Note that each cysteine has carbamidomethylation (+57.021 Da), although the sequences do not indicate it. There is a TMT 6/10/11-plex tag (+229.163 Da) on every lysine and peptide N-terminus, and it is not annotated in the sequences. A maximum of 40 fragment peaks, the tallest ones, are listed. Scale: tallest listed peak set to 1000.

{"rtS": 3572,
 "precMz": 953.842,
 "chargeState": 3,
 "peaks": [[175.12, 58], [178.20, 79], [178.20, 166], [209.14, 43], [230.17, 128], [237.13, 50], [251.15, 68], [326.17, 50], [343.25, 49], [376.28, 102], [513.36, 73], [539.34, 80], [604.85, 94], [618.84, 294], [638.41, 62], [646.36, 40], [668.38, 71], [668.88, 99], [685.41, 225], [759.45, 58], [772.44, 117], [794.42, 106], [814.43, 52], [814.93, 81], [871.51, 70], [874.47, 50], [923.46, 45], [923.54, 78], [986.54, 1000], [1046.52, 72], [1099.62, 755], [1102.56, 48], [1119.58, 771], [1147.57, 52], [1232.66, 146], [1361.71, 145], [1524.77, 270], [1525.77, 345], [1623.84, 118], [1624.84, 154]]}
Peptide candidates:
#1 LGLGDSVDLHVYEIPVEYQTVQR 99%
Molecular formula: C126[13C]4H204N31[15N]O40; Bonds covered: 15 of 22; Protein match: Pyroglutamyl-peptidase 1 (Pgpep1, Q9ESW8); Order taken from the database: G2-L3, G4-D5, P15-V16, Y18-Q22
Annotation:
  175.12 y1
  209.14 int HV-CO
  230.17 intact tag
  237.13 int HV
  251.15 int LH
  326.17 int PVE
  343.25 b1
  513.36 b3
  618.84 b10²⁺
  668.38 b11²⁺
  668.88 b11²⁺ 13C
  685.41 b5
  772.44 b6
  794.42 y6
  814.43 b13²⁺
  814.93 b13²⁺ 13C
  871.51 b7
  923.46 y7
  986.54 b8
  1099.62 b9
  1102.56 y9-NH3
  1119.58 y9
  1232.66 y10
  1361.71 y11
  1524.77 y12
  1525.77 y12 13C
  1623.84 y13
  1624.84 y13 13C

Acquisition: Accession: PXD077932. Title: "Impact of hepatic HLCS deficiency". The origin of the sample is Mus musculus. Experimental condition: run type: fraction series; material: liver; genotype: Hlcs floxed; time: 24 h fasted; tmt mix: eGFP-injected control and iCre-injected Hlcs liver knockout; fraction: 2. Digest: trypsin. Fragmentation was carried out by HCD, with Orbitrap Fusion Lumos as the instrument.